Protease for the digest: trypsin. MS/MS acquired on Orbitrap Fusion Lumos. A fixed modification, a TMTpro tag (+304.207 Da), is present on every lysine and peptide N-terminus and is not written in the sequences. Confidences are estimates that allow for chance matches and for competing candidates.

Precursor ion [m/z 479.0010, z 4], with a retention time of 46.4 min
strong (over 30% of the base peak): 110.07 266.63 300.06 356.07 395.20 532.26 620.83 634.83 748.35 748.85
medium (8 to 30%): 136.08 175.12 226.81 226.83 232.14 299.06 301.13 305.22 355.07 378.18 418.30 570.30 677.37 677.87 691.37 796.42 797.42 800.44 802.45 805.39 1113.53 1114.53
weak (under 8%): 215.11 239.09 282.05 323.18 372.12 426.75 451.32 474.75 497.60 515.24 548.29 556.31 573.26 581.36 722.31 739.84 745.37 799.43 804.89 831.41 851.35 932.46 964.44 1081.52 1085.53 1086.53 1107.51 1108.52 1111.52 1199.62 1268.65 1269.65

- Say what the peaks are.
  110.07: immonium H
136.08: immonium Y
175.12: y1
215.11: y2-NH3
232.14: y2
266.63: y4++
301.13: HY internal
305.22: tag ion
323.18: y5++
378.18: y3-NH3
395.20: y3
418.30: b1
426.75: b4++
515.24: y4-NH3
532.26: y4
570.30: b7++
581.36: b2
634.83: b8++
691.37: b9++
748.35: y12++
748.85: y12++ iso1
831.41: y7
932.46: y8
1268.65: b8
1269.65: b8 iso1

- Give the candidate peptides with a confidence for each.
  IYDRETGEIHYGR (prob. 0.99)

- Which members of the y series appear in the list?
  y1, y2, y3, y4, y5, y7, y8 and y12.